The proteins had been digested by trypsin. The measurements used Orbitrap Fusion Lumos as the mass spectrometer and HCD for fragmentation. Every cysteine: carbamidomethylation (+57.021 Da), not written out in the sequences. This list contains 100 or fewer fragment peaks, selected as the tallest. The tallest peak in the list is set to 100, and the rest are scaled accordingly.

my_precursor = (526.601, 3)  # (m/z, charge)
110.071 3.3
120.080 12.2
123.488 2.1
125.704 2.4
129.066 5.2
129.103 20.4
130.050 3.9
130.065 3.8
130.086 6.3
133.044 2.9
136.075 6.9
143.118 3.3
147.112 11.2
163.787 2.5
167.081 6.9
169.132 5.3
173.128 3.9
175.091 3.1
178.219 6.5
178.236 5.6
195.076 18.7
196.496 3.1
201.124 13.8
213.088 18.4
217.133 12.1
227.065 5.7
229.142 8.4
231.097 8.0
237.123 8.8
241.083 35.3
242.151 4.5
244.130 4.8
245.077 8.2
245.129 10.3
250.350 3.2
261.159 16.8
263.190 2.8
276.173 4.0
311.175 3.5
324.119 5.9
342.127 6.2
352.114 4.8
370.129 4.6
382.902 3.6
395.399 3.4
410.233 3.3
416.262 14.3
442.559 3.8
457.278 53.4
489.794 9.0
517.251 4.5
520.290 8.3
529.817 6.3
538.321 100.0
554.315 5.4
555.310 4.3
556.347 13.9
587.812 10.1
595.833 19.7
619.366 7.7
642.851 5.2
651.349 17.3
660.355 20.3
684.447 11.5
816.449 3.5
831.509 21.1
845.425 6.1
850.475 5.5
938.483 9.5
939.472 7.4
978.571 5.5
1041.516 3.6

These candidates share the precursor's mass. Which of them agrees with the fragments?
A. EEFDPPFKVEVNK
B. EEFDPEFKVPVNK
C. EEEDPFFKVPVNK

Select C (EEEDPFFKVPVNK). Matches among the b and y ions: 3 for A, 9 for B and 13 for C.

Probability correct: 99%
Peak assignments:
ion	m/z
y1	147.112
y2	261.159
y4	457.278
y4^2+	229.142
y5	556.347
y6	684.447
y7	831.509
y7^2+	416.262
y8	978.571
y8^2+	489.794
y9^2+	538.321
y10^2+	595.833
y11^2+	660.355
y1-H2O	129.103
y1-NH3	130.086
y2-NH3	244.130
y11-H2O^2+	651.349
b2-H2O	241.083
b3-H2O	370.129
a2	231.097
int. DP	213.088
int. PF-CO	217.133
int. ED-H2O	227.065
int. ED	245.077
int. PF	245.129
int. FK	276.173
int. PFFK	520.290
int. PFFKV	619.366
imm. F	120.080